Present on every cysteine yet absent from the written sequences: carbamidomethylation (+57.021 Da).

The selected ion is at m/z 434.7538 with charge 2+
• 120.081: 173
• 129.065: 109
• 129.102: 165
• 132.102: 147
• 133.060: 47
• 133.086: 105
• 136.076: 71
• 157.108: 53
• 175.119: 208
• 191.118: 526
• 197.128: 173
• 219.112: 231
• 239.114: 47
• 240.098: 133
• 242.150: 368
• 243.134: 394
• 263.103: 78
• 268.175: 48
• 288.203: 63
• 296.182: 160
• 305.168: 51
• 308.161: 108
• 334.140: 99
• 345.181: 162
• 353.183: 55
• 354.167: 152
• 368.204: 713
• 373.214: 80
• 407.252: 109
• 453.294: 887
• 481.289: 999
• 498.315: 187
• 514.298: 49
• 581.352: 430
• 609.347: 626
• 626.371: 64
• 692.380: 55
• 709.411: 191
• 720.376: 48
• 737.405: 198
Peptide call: RGPGIQQL
Confidence: 0.98
Theoretical neutral mass: 867.4926 Da
Precursor mass error: +0.5 ppm
Explained intensity: 58%
Cleavages seen: 4 of 7
Species: Mycobacterium tuberculosis
Cleavage: one end was not made by the enzyme
Residues whose order the peaks leave open: R1-G4
Ions assigned: 132.102 is y1, 242.150 is y2-H2O, 243.134 is y2-NH3, 368.204 is b4, 453.294 is a5, 481.289 is b5, 581.352 is a6, 609.347 is b6, 709.411 is a7, 720.376 is b7-NH3, 737.405 is b7

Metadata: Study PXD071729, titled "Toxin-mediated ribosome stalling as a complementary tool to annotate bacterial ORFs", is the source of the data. The sample was sourced from Mycobacterium tuberculosis H37Rv. Digestion was done with trypsin. Instrument of acquisition: Orbitrap Eclipse.